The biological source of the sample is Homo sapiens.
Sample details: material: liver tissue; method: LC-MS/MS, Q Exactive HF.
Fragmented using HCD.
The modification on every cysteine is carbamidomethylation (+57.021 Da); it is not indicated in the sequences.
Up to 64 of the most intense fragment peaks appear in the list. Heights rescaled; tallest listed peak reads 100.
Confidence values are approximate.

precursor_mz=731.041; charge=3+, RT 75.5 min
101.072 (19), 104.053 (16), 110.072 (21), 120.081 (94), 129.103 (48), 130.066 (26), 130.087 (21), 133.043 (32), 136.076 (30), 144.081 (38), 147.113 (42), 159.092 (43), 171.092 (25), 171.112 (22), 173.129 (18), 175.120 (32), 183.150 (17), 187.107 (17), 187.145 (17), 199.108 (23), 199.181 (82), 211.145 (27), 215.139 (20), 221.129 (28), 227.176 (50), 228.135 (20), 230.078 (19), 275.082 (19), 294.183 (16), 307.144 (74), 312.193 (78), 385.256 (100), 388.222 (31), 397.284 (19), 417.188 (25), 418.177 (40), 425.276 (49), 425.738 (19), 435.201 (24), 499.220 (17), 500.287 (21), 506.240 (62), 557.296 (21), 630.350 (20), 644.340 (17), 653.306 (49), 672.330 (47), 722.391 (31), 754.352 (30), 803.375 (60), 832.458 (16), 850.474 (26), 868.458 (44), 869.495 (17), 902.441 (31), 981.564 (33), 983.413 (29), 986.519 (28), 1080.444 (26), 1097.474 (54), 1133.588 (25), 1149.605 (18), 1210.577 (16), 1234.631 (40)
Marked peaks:
147.113	y1 +K
307.144	y2 +C
435.201	y3 +Q
506.240	y4 +A
653.306	y5 +F
754.352	y6 +T
983.413	y8 +DN
1097.474	y9 +N
199.108	b2 +TP
312.193	b3 +L
425.276	b4 +L
981.564	b10
129.103	y1-H2O
130.087	y1-NH3
418.177	y3-NH3
1080.444	y9-NH3
294.183	b3-H2O
850.474	b9-H2O
171.112	a2
397.284	a4
557.296	int. PSTTGL
101.072	imm Q
120.081	imm F
133.043	imm C(cam)
Peptide call: TPLLPSTTGLLNDNTFAQCK
ID confidence: near certain, 99%
Monoisotopic mass: 2190.0991 Da; Share of listed intensity explained: 44%; Cleavages seen: 12 of 19; Precursor neutral mass: 2190.101 Da